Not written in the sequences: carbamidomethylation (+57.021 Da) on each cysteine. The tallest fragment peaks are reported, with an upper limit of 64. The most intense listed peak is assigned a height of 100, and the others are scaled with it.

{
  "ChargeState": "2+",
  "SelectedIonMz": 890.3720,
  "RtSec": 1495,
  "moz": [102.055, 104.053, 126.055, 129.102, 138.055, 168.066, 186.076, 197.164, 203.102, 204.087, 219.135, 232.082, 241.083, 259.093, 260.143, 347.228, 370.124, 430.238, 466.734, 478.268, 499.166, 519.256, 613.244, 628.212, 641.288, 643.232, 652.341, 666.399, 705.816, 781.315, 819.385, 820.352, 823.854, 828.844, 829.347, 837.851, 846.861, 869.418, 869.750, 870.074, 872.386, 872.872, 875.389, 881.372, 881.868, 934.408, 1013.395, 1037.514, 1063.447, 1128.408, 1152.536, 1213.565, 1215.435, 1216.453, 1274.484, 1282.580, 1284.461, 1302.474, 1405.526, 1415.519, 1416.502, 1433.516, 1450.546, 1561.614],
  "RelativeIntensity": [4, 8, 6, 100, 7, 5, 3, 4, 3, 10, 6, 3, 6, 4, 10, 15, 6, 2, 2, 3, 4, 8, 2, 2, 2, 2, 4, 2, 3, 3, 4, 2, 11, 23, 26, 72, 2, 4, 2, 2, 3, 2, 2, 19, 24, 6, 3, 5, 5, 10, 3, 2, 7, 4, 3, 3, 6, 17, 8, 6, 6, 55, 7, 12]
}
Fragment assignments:
mz,ion
219.135,y2 +LS
347.228,y3 +K
478.268,y4 +M
652.341,y6 +SS
1037.514,y9 +NRD
519.256,y9 2+
1152.536,y10 +D
641.288,y11 2+ +E
705.816,y12 2+ +E
241.083,b2 +(-17.03)-QE
370.124,b3 +E
499.166,b4 +E
628.212,b5 +E
1013.395,b8 +DNR
1128.408,b9 +D
1215.435,b10 +S
1302.474,b11 +S
1433.516,b12 +M
1561.614,b13 +K
781.315,b13 2+
837.851,b14 2+ +L
1284.461,b11-H2O
643.232,b11-NH3 2+
1415.519,b12-H2O
1416.502,b12-NH3
828.844,b14-H2O 2+
829.347,b14-NH3 2+
1274.484,a11
1405.526,a12
881.372,prec-H2O 2+
881.868,prec-NH3 2+
259.093,internal EE
260.143,internal MK
102.055,imm(E)
104.053,imm(M)
Peptide call: (-17.03)-QEEEEDNRDSSMKLS
Certainty: 99%
Other candidates: none
Modified residues: cyclisation to pyroglutamate on the N-terminus; Calculated monoisotopic mass: 1778.7265 Da; Mass error: +1.7 ppm; Cleavages seen: 12 of 14; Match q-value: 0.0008; Neutral mass: 1778.729 Da; Order not shown by the fragments: Q1-E2, N7-R8

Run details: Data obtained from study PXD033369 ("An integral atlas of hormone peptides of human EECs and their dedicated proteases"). Sample organism: Homo sapiens. Digestion protocol: none (no protease). Acquisition instrument: Orbitrap Exploris 480.